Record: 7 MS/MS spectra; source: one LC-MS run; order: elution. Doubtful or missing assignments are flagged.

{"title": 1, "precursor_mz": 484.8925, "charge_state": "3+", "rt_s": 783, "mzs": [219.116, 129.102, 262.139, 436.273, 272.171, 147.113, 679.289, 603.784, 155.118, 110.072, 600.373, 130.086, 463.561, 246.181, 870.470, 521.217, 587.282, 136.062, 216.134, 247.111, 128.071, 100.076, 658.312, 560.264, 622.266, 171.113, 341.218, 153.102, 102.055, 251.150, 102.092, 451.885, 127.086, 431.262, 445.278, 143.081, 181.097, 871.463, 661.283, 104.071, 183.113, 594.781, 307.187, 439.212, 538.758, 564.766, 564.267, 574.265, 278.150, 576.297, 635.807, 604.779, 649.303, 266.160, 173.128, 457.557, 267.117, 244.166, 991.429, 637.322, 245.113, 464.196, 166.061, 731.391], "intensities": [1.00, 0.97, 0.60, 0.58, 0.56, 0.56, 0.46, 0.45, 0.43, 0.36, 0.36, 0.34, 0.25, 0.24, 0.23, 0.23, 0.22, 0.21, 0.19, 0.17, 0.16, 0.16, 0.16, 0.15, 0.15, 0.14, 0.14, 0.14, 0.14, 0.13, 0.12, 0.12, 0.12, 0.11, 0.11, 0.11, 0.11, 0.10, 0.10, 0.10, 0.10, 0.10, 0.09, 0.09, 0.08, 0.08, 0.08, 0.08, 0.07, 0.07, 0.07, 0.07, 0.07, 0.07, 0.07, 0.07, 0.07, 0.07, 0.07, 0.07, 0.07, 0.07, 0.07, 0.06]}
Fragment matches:
147.113 y1 +K
262.139 y2 +D
464.196 y4 +SD
521.217 y5 +G
622.266 y6 +T
679.289 y7 +G
991.429 y10 +S[Dehydrated]KD
560.264 y11^2+ +K
603.784 y12^2+ +S
247.111 b2 +M[Oxidation]V
538.758 b11^2+
129.102 y1-H2O
130.086 y1-NH3
245.113 y2-NH3
661.283 y7-H2O
594.781 y12-H2O^2+
183.113 b2-CH4SO
219.116 a2
463.561 precursor-CH4SO^3+
Peptide candidates:
  M[Oxidation]VSKS[Dehydrated]KDGTGSDDK | 0.45
  M[Oxidation]VSKSKD[Dehydrated]GTGSDDK | 0.40
The fragments leave the site open.

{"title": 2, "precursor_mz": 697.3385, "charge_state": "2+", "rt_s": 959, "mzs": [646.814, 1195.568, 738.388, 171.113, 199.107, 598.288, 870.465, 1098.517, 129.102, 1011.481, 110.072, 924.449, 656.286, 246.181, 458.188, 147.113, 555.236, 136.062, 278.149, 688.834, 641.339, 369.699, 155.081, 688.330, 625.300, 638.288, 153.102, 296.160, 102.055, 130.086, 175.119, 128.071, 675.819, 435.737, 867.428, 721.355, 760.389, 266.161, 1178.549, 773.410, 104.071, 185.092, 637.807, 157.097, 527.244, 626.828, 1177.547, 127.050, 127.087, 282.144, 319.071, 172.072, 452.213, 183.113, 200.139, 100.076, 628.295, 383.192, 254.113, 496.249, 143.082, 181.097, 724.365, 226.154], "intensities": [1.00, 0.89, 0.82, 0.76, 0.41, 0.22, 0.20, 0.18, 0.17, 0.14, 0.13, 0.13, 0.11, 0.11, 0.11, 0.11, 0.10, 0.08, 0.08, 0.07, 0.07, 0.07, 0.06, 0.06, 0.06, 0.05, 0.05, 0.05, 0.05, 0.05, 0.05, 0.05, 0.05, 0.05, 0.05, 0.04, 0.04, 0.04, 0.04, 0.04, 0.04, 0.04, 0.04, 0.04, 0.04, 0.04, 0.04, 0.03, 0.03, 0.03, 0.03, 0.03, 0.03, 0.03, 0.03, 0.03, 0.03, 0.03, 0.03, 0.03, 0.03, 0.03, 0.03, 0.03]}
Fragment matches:
175.119 y1 +R
641.339 y6
738.388 y7 +P
369.699 y7^2+
867.428 y8 +E
924.449 y9 +G
1011.481 y10 +S
1098.517 y11 +S
1195.568 y12 +P
598.288 y12^2+
646.814 y13^2+ +P
199.107 b2 +TP
296.160 b3 +P
383.192 b4 +S
527.244 b6 +SG
656.286 b7 +E
721.355 y7-NH3
1177.547 y12-H2O
1178.549 y12-NH3
637.807 y13-H2O^2+
181.097 b2-H2O
278.149 b3-H2O
452.213 b5-H2O
171.113 a2
628.295 a7
688.330 precursor-H2O^2+
127.050 int S[Dehydrated]G
157.097 int PS-CO
185.092 int PS
226.154 int PK
282.144 int PPS
458.188 int PSSGE
555.236 int PPSSGE
102.055 Imm-E
688.834 precursor-H2O^2+ 13C
Peptide candidates:
  TPPSSGEPPKS[Dehydrated]GDR | 0.45
  TPPSSGEPPKSGD[Dehydrated]R | 0.40
The fragments leave the site open.

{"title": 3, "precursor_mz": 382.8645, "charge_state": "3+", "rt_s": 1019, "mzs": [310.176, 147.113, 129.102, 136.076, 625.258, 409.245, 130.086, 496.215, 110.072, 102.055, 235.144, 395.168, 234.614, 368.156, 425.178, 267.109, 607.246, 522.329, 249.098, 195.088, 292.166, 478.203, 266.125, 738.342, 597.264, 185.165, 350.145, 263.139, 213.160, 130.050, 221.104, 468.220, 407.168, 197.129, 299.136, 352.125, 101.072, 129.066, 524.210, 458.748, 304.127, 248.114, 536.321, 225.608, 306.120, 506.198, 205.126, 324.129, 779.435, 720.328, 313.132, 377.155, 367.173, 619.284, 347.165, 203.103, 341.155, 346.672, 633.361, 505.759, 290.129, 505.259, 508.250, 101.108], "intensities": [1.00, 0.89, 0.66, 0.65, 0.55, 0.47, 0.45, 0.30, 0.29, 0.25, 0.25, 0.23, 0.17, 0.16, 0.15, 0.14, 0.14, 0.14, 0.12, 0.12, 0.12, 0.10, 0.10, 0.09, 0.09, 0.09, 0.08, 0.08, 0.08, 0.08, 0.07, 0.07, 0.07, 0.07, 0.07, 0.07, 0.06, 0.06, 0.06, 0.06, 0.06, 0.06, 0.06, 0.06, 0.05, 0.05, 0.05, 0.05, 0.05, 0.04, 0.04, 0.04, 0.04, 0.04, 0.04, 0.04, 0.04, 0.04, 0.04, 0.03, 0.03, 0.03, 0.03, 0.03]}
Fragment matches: -
Peptide candidates: unidentified

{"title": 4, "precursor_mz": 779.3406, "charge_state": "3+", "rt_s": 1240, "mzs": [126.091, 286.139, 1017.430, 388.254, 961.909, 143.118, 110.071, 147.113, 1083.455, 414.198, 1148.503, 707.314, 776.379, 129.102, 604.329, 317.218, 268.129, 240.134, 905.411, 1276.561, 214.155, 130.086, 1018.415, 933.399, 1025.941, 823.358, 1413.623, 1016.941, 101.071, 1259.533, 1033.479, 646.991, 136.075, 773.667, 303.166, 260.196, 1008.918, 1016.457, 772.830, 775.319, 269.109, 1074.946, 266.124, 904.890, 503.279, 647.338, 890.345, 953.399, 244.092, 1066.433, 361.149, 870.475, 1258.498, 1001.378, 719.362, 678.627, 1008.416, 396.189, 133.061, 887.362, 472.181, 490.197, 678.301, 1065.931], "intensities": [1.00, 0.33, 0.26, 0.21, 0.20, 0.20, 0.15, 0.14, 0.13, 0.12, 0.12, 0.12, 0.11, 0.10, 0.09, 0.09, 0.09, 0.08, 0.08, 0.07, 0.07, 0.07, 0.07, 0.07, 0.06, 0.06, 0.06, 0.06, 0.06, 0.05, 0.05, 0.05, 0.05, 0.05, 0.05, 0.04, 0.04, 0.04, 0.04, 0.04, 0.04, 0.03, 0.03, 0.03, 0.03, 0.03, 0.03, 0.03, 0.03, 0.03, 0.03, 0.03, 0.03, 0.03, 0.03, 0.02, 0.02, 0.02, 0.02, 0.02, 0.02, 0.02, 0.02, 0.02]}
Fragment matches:
147.113 y1 +K
260.196 y2 +L
317.218 y3 +G
388.254 y4 +A
503.279 y5 +D
604.329 y6 +T
719.362 y7 +D
776.379 y8 +G
905.411 y9 +E
1033.479 y10 +Q
1148.503 y11 +D
1276.561 y12 +Q
1413.623 y13 +H
707.314 y13^2+
772.830 y14^2+ +M
823.358 y15^2+ +T
904.890 y16^2+ +Y
933.399 y17^2+ +G
961.909 y18^2+ +G
1025.941 y19^2+ +Q
1083.455 y20^2+ +D
286.139 b2 +K[Acetyl]D
414.198 b3 +Q
129.102 y1-H2O
130.086 y1-NH3
1016.457 y10-NH3
1259.533 y12-NH3
953.399 y18-NH3^2+
1016.941 y19-H2O^2+
1017.430 y19-NH3^2+
1074.946 y20-NH3^2+
268.129 b2-H2O
396.189 b3-H2O
775.319 b7-NH3
143.118 a1
773.667 precursor-NH3^3+
244.092 int DQ
266.124 int HQ
101.071 Imm-Q
110.071 Imm-H
126.091 Imm-K(ac)-NH3
136.075 Imm-Y
Peptide candidates:
  K[Acetyl]DQGGYTMHQDQEGDTDAGLK | 0.70
  [Acetyl]-KDQGGYTMHQDQEGDTDAGLK | 0.15
The fragments leave the site open.

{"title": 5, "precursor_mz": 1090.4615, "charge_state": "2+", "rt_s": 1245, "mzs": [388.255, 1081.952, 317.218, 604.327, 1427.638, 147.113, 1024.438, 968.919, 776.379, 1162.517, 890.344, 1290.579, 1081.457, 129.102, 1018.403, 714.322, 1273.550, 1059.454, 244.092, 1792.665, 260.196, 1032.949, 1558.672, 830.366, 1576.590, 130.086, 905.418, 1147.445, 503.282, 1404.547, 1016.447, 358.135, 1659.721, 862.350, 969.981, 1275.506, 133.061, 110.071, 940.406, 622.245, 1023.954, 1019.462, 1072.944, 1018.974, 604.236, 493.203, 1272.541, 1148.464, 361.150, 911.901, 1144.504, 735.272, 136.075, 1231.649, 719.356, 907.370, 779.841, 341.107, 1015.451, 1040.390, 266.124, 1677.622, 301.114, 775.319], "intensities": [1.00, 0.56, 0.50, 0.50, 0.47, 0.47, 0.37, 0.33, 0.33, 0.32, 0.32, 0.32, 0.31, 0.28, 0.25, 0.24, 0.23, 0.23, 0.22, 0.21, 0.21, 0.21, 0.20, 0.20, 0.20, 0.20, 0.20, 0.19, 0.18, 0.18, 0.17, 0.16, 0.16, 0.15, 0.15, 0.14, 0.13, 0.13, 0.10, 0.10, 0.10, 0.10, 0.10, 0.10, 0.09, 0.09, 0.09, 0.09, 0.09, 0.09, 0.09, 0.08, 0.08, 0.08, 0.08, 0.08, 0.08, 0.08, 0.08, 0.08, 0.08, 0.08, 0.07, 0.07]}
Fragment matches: -
Peptide candidates: not identified

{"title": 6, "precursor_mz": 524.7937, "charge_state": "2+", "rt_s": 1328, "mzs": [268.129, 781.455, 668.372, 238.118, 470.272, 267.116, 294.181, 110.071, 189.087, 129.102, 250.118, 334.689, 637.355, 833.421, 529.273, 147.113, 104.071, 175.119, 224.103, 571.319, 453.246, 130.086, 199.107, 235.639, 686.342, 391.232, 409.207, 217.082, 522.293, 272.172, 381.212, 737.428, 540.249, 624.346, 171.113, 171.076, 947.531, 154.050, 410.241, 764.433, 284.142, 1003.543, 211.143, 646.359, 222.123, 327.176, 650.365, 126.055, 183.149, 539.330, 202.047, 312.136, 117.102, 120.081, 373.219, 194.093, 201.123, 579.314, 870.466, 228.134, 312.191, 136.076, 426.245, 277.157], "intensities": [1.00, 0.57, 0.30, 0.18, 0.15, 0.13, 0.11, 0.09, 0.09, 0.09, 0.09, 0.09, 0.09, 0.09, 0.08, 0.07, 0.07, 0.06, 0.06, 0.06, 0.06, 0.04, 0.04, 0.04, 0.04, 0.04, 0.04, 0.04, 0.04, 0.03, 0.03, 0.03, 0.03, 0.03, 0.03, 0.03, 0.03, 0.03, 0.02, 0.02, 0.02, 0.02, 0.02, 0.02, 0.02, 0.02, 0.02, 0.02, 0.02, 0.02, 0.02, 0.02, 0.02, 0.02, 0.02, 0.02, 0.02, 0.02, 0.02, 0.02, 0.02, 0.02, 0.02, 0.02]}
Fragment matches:
175.119 y1 +R
373.219 y3 +PT
470.272 y4 +P
571.319 y5 +T
668.372 y6 +P
334.689 y6^2+
781.455 y7 +L
391.232 y7^2+
947.531 y9 +PS[Dehydrated]
199.107 b2 +TP
268.129 b3 +S[Dehydrated]
381.212 b4 +L
579.314 b6 +PT
453.246 y4-NH3
277.157 y5-H2O^2+
650.365 y6-H2O
764.433 y7-NH3
250.118 b3-H2O
171.113 a2
183.149 int LP-CO
211.143 int LP
294.181 int LPT-H2O
312.191 int LPT
Peptide candidates:
  TPS[Dehydrated]LPTPPTR | 0.90
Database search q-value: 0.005
Order taken from the database: P8-T9

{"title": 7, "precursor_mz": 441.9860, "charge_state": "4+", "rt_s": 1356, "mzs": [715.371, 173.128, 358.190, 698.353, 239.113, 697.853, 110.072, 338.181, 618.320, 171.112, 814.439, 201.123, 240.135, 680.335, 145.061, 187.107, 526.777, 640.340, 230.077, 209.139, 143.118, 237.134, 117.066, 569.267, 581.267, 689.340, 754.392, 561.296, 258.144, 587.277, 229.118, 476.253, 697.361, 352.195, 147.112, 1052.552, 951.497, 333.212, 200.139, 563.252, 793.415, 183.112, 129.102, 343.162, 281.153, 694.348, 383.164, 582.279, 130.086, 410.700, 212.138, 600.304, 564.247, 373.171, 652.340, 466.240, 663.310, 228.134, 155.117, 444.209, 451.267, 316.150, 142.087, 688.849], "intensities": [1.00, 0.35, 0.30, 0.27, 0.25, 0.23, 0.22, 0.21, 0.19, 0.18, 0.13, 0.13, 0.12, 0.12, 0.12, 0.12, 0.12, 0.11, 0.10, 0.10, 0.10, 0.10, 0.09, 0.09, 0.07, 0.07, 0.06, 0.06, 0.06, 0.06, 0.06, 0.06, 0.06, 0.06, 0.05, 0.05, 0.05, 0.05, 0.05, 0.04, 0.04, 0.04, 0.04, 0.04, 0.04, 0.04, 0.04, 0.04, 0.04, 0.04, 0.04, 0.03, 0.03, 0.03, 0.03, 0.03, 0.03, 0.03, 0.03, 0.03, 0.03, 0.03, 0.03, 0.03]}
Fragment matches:
147.112 y1 +K
333.212 y2 +K[Carboxymethyl]
561.296 y5 +GGN
281.153 y5^2+
618.320 y6 +G
715.371 y7 +P
358.190 y7^2+
1052.552 y10 +THV
526.777 y10^2+
640.340 y12^2+ +NI
697.853 y13^2+ +D
754.392 y14^2+ +L
171.112 b2 +IG
258.144 b3 +S
600.304 b6 +LDN
951.497 b9 +ITH
476.253 b9^2+
129.102 y1-H2O
130.086 y1-NH3
698.353 y7-NH3
688.849 y13-H2O^2+
689.340 y13-NH3^2+
240.135 b3-H2O
143.118 a2
117.066 int GS-CO
145.061 int GS
173.128 int SL-CO
183.112 int SL-H2O
200.139 int NI-CO
201.123 int SL
209.139 int HV-CO
228.134 int NI
229.118 int LD
230.077 int DN
237.134 int HV
239.113 int TH
316.150 int SLD
338.181 int THV
343.162 int LDN
352.195 int ITH
373.171 int GSLD
383.164 int PGGGN
444.209 int DNIT
451.267 int ITHV
466.240 int NITH
569.267 int PGGGNK[Carboxymethyl]
110.072 Imm-H
Peptide candidates:
  IGSLDNITHVPGGGNK[Carboxymethyl]K | 0.75

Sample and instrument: The material is from Homo sapiens. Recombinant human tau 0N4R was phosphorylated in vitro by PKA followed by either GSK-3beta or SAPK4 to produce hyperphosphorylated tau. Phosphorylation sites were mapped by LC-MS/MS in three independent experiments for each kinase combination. Sample conditions: material: recombinant tau 0N4R protein; genotype: wild type tau; treatment: PKA then SAPK4 phosphorylation. Proteins were subjected to digestion with trypsin. Spectra were acquired on Q Exactive.